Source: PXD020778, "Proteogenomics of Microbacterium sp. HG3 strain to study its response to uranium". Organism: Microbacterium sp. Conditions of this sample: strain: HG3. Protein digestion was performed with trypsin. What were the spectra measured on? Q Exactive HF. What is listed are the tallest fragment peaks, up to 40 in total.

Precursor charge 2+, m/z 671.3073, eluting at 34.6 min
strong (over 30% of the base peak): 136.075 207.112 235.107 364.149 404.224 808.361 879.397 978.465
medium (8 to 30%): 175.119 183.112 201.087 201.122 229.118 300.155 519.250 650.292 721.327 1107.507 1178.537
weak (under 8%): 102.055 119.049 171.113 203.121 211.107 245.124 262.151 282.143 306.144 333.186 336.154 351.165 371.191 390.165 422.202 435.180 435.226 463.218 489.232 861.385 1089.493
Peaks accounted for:
y(1) +R: 175.119
y(2) +S: 262.151
y(3) +A: 333.186
y(4) +A: 404.224
y(5) +D: 519.250
y(6) +M: 650.292
y(7) +A: 721.327
y(8) +S: 808.361
y(9) +A: 879.397
y(10) +V: 978.465
y(11) +E: 1107.507
y(12) +A: 1178.537
b(2) +YA: 235.107
b(3) +E: 364.149
b(4) +V: 463.218
y(2)-NH3: 245.124
y(9)-H2O: 861.385
y(11)-H2O: 1089.493
a(2): 207.112
a(3): 336.154
a(4): 435.226
int(VA): 171.113
int(AE): 201.087
int(EV-CO): 201.122
int(EV-H2O): 211.107
int(EV): 229.118
int(AEV-H2O): 282.143
int(AEV): 300.155
int(AEVA): 371.191
imm. E: 102.055
imm. Y: 136.075
Peptide: YAEVASAMDAASR - very strong
Modifications: none | Calculated mass: 1340.6031 Da | Mass error: -2.2 ppm | Bond coverage: 12 of 12 | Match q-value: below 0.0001 | Measured neutral mass: 1340.600 Da | Stretches of unproven order: none